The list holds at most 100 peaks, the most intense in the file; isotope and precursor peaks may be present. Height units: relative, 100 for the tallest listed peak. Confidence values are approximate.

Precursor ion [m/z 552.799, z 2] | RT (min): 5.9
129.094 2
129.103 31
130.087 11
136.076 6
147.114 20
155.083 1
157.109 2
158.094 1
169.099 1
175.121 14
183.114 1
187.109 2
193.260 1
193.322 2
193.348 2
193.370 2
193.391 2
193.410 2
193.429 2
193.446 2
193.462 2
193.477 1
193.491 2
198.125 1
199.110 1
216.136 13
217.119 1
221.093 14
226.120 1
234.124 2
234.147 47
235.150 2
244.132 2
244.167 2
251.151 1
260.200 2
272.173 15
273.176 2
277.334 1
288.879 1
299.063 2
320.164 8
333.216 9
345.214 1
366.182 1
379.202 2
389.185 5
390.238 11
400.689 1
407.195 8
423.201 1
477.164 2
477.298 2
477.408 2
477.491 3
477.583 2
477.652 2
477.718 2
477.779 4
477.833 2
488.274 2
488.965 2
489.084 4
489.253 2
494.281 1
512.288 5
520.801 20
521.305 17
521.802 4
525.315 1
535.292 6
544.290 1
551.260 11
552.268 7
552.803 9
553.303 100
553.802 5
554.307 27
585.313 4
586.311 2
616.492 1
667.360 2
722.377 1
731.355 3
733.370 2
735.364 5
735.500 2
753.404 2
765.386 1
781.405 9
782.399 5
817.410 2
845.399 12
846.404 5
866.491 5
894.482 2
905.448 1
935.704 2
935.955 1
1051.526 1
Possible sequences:
#1 RLAM[+15.9949]ENNIK (confidence 90%)
PTMs: oxidation on M4 | Theoretical neutral mass: 1103.5757 Da | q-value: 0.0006 | Precursor neutral mass: 1103.583 Da | Stretches of unproven order: R1-M4, E5-N6
Assigned peaks:
| m/z | ion |
|---|---|
| 147.114 | y1 |
| 260.200 | y2 |
| 488.274 | b4 |
| 731.355 | b6 |
| 366.182 | b6²⁺ |
| 845.399 | b7 |
| 423.201 | b7²⁺ |
| 129.103 | y1-H2O |
| 130.087 | y1-NH3 |
| 667.360 | b6-CH4SO |
| 781.405 | b7-CH4SO |
| 894.482 | b8-CH4SO |
| 817.410 | a7 |
| 520.801 | p-CH4SO²⁺ |
| 544.290 | p-NH3²⁺ |
| 552.803 | p²⁺ |
| 521.305 | p-CH4SO²⁺+i |
| 521.802 | p-CH4SO²⁺+2i |
| 846.404 | b7+i |

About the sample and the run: Taxonomy: Homo sapiens. Protein cleavage by trypsin. Instrument used: Q Exactive. Fragmentation used: HCD.